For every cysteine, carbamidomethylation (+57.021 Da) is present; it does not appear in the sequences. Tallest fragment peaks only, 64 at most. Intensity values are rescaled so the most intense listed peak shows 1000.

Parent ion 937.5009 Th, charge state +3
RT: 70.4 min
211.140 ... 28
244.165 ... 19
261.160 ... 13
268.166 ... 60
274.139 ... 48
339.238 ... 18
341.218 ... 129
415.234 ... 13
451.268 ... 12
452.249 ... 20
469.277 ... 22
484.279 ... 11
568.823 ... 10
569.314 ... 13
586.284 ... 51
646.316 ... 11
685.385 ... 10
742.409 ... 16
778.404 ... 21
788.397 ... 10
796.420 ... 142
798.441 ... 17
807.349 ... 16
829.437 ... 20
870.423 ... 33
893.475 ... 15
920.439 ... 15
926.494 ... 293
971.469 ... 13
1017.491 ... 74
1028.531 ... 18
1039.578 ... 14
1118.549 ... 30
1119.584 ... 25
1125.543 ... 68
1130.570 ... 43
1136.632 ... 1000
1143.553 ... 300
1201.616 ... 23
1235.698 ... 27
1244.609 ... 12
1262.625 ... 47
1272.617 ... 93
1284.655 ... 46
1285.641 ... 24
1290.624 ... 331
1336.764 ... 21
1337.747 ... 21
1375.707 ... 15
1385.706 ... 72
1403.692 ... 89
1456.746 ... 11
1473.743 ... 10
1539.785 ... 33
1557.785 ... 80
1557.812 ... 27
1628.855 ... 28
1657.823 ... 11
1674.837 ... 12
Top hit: TATPIKGEETDFLATVPLPSSSVQPPK
Assignment confidence: very high, 99%
Elemental formula: C126H204N30O42
Intensity explained: 79%
Bond coverage: 17 of 26
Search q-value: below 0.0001
Source protein: Mannose-1-phosphate guanyltransferase (SMACR_07787, A0A8S8ZMK7)
Position in protein: 178-204
Neutral mass: 2809.481 Da
Order taken from the database: T1-T3, P4-I5, K6-E8, E9-T10, S21-V23, P26-K27
Ion assignments: 244.165 -> y2 | 261.160 -> internal-FL | 274.139 -> b3 | 339.238 -> internal-PIK | 341.218 -> y3 | 451.268 -> y4-H2O | 452.249 -> y4-NH3 | 469.277 -> y4 | 484.279 -> b5 | 568.823 -> y11++ | 586.284 -> internal-PSSSVQ | 742.409 -> y7 | 788.397 -> b15++ | 798.441 -> b8 | 829.437 -> y8 | 926.494 -> y9 | 1028.531 -> b10 | 1039.578 -> y10 | 1125.543 -> b11-H2O | 1136.632 -> y11 | 1143.553 -> b11 | 1235.698 -> y12 | 1262.625 -> a12 | 1272.617 -> b12-H2O | 1290.624 -> b12 | 1336.764 -> y13 | 1375.707 -> a13 | 1385.706 -> b13-H2O | 1403.692 -> b13 | 1456.746 -> b14-H2O | 1557.785 -> b15-H2O | 1657.823 -> b16-NH3 | 1674.837 -> b16

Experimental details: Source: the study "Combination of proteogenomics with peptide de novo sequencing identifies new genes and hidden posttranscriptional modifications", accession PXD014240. Taxonomy: Sordaria macrospora. Sample details: strain: R19027 (wild type); genotype: wild type; genome: PRJNA391581; material: mycelium; time: 7 days; medium: BMM liquid medium; method: trypsin digestion, pH 8. Peptides were produced with trypsin as the protease.